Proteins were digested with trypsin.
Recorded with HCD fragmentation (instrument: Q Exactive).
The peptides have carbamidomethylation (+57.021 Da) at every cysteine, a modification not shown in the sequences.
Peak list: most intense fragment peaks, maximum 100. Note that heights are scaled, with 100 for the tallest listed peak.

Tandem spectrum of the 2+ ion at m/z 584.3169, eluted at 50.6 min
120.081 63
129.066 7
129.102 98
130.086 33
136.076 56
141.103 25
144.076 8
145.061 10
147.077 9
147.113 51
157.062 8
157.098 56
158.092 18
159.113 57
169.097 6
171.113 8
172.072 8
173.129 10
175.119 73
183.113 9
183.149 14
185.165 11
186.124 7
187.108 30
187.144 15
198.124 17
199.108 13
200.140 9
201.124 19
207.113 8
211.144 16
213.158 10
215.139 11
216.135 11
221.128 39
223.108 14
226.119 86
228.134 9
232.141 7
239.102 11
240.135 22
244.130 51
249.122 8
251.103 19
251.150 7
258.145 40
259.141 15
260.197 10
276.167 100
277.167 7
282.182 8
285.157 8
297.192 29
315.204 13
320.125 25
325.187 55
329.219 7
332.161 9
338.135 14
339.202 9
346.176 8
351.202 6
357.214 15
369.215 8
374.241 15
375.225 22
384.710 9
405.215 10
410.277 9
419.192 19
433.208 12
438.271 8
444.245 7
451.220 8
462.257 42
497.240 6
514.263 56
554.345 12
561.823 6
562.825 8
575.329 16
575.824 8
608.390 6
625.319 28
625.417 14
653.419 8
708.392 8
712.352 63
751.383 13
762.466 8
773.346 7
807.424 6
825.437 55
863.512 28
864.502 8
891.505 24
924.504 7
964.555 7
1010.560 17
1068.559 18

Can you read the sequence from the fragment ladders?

The neutral mass calculated from the precursor m/z 584.3169 and charge 2+ is 1166.619 Da.

We read the y series from the C-terminus, starting from water plus a proton (19.018):
y1 147.113: +128.095 = K
y3 375.225: +228.112 = a gap (could be D + L/I, or E + V, or M + P, in either order)
y4 462.257: +87.032 = S
y5 625.319: +163.062 = Y
y6 712.352: +87.033 = S
y7 825.437: +113.085 = L/I
y8 924.504: +99.067 = V
y10 1068.559: +144.055 = a gap (could be G + S, in either order)
Difference between MH+ and the last y ion: 99.07 = V

Stepping through the b ions from the N-terminus, beginning from a proton (1.007):
b(n) 157.098: +156.091 = a gap (could be R, or G + V, in either order)
b(n) 244.130: +87.032 = S

b 157.098 plus y 1068.559 differs from the neutral mass plus two protons by 57.02 = G

That gives VGSVLSYS[gap 228.112]K; these steps do not settle the rest. I and L are not distinguished.

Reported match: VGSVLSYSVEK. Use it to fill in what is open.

228.112 Da is VE, whose residues add up to 228.111.
The whole peptide comes to 1166.618 Da, against 1166.619 measured.

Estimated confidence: 99%
Fragment assignments: 129.102 [a2] | 130.086 [y1-NH3] | 136.076 [imm Y] | 147.113 [y1] | 157.098 [b2] | 216.135 [a3] | 226.119 [b3-H2O] | 244.130 [b3] | 258.145 [y2-H2O] | 320.125 [internal-SYS-H2O] | 325.187 [b4-H2O] | 338.135 [internal-SYS] | 357.214 [y3-H2O] | 375.225 [y3] | 438.271 [b5-H2O] | 444.245 [y4-H2O] | 451.220 [internal-LSYS] | 462.257 [y4] | 625.319 [y5] | 712.352 [y6] | 807.424 [y7-H2O] | 825.437 [y7] | 924.504 [y8] | 1068.559 [y10]